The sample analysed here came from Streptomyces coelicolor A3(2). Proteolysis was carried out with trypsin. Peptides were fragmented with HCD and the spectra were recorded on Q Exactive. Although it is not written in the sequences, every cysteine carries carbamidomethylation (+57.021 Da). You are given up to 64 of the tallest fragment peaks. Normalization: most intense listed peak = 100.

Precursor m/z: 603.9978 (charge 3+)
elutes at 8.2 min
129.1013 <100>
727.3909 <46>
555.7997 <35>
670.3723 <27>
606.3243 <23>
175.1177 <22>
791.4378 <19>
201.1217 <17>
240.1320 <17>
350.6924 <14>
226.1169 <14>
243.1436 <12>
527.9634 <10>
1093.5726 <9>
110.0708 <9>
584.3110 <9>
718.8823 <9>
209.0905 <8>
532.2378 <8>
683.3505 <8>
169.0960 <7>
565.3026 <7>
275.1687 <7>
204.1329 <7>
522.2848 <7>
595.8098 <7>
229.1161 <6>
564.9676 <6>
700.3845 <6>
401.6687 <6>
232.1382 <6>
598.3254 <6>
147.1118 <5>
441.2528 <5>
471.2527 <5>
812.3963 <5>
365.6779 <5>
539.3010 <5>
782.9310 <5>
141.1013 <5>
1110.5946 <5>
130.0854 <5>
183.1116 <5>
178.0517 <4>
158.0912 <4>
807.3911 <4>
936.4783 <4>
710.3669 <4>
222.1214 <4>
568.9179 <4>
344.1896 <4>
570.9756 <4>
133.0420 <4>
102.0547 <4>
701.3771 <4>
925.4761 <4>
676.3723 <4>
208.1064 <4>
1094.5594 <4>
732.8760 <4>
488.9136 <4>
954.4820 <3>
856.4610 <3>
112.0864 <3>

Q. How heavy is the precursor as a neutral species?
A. 1808.972 Da, calculated as (m/z − 1.00728) × 3.

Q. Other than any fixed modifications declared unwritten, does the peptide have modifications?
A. Nope.

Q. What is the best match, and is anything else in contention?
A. VEKNKTPALEGSPQRR
Estimated confidence: 0.99

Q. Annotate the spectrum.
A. [(175.1177, "y1"), (700.3845, "y6"), (350.6924, "y6++"), (555.7997, "y10++"), (606.3243, "y11++"), (670.3723, "y12++"), (727.3909, "y13++"), (791.4378, "y14++"), (527.9634, "y14+++"), (570.9756, "y15+++"), (229.1161, "b2"), (471.2527, "b4"), (1110.5946, "b10"), (584.3110, "b11++"), (158.0912, "y1-NH3"), (539.3010, "y4-NH3"), (683.3505, "y6-NH3"), (812.3963, "y7-NH3"), (925.4761, "y8-NH3"), (718.8823, "y13-NH3++"), (782.9310, "y14-NH3++"), (1093.5726, "b10-NH3"), (201.1217, "a2"), (598.3254, "parent-NH3+++"), (141.1013, "internal PA-CO"), (169.0960, "internal PA"), (226.1169, "internal PQ"), (243.1436, "internal KN"), (344.1896, "internal NKT"), (102.0547, "imm. E"), (112.0864, "imm. R-NH3")]